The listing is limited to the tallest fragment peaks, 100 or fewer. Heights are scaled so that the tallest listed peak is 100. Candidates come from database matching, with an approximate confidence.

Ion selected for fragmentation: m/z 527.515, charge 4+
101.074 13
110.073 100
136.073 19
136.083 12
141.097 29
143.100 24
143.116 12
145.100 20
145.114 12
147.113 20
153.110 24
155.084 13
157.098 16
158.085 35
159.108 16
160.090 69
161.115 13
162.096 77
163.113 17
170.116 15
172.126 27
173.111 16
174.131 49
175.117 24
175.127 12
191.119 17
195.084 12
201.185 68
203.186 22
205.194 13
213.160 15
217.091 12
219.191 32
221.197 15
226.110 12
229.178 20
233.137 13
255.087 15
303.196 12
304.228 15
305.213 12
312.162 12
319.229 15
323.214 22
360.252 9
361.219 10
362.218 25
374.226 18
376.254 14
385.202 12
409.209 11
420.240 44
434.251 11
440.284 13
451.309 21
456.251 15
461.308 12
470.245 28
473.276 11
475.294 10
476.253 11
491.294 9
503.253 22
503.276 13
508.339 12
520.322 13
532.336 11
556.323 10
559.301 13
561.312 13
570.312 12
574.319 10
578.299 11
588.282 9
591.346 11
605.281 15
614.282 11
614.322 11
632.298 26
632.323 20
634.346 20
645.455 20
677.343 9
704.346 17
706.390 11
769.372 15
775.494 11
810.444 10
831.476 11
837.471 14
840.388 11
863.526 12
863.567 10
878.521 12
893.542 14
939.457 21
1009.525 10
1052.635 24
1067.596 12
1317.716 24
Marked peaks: immonium H = 110.073; b5^2+ = 470.245; y5 = 632.298; y1 = 175.117; y4 = 503.253; y6 = 769.372; b1 = 461.308; tag ion = 305.213; b7^2+ = 570.312; b2-NH3 = 591.346; y7 = 840.388; b3-NH3 = 706.390; y5-H2O = 614.282; b4 = 810.444
What it could be:
#1 (itraq8)-RFDSELSQAHEEAQR, 99%
Elemental formula: C81[13C]7H139N28[15N]O31
Calculated mass: 2106.0397 Da
Matched intensity: 16%
Cleavages seen: 9 of 14
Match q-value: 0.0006
Taxon: Felis catus
Precursor neutral mass: 2106.031 Da

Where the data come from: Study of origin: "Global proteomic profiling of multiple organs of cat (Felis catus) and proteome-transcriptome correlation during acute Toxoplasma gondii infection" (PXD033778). Origin (species): Felis catus. Conditions of this sample: time: 7 days post-infection. Cleavage enzyme: trypsin. The instrument in this experiment was TripleTOF 5600.